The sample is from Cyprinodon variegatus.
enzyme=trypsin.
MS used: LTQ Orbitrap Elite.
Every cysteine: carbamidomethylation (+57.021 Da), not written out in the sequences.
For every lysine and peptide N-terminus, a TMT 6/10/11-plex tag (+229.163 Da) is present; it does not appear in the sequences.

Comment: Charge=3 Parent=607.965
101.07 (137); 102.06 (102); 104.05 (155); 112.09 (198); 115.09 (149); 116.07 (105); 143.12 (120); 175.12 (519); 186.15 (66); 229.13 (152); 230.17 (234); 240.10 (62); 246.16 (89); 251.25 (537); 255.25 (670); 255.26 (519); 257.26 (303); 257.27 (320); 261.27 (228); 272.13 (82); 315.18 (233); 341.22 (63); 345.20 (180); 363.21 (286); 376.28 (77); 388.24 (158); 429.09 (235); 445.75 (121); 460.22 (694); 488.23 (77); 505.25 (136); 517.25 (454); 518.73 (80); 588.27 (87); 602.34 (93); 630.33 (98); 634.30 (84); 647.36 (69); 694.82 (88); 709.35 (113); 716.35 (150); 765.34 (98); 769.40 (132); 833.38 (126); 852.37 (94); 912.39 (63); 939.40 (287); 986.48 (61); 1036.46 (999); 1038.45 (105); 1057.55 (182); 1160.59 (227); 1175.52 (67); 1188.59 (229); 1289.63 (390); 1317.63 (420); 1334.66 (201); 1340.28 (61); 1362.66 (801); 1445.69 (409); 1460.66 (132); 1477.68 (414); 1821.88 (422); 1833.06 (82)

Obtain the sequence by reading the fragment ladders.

In neutral form, the 3+ precursor at m/z 607.965 has a mass of 1820.873 Da.

y-ion ladder, read starting at the C-terminus, from H2O plus a proton (19.018):
y1 175.12: +156.10 = R
y2 246.16: +71.04 = A
y4 505.25: +259.09 = possibly C(+57.02) + V, or M + Q (order not shown)
y5 634.30: +129.05 = E
y6 765.34: +131.04 = M
y7 852.37: +87.03 = S
y8 939.40: +87.03 = S
y9 1036.46: +97.06 = P
y 1362.66: +326.20 = a stretch of undetermined residues
y 1477.68: +115.02 = tentatively D
From: last y ion; to: whole peptide (MH+); difference: 344.20 = D with the terminal +229.16

Starting from a proton (1.007), the b series reads from the N-terminus:
b1 345.20: +344.19 = D with the terminal +229.16
b2 460.22: +115.02 = tentatively D
b3 517.25: +57.03 = G
b4 630.33: +113.08 = L/I
b 1057.55: +427.22 = a stretch of undetermined residues
b 1188.59: +131.04 = M
b 1317.63: +129.04 = E
b 1445.69: +128.06 = Q
Spacing between the final b ion and MH+ minus water: 358.18 = a stretch of undetermined residues

Joining the ladders at b 630.33 and y 1036.46: 156.10 = R
Joining the ladders at b 1445.69 and y 246.16: 131.04 = M

Result: D<115.02>GLRPSSMEQMAR, incomplete where a mass is shown. Mass does not tell L from I, so L stands for either.

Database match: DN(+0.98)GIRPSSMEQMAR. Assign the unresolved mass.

N(+0.98) weighs 115.027, for the gap of 115.02.
The whole peptide comes to 1820.871 Da, against 1820.873 measured.

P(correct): 0.99
Peak assignments: 1036.46 [y9]; 1362.66 [y12]; 460.22 [b2]; 175.12 [y1]; 517.25 [b3]; 1821.88 [parent]; 1317.63 [b10]; 1477.68 [y13]; 1445.69 [b11]; 1289.63 [a10]; 939.40 [y8]; 230.17 [whole tag]; 1188.59 [b9]; 1160.59 [a9]; 112.09 [immonium R-NH3]; 1057.55 [b8]; 345.20 [b1]; 104.05 [immonium M]; 229.13 [y2-NH3]; 101.07 [immonium Q]; 505.25 [y4]; 1460.66 [y13-NH3]; 769.40 [b5-NH3]; 102.06 [immonium E]; 765.34 [y6]; 630.33 [b4]; 852.37 [y7]; 602.34 [a4]; 246.16 [y2]; 588.27 [y10-NH3 2+]; 634.30 [y5]; 272.13 [internal-PSS]; 518.73 [y9 2+]; 488.23 [y4-NH3]; 1175.52 [y10-NH3]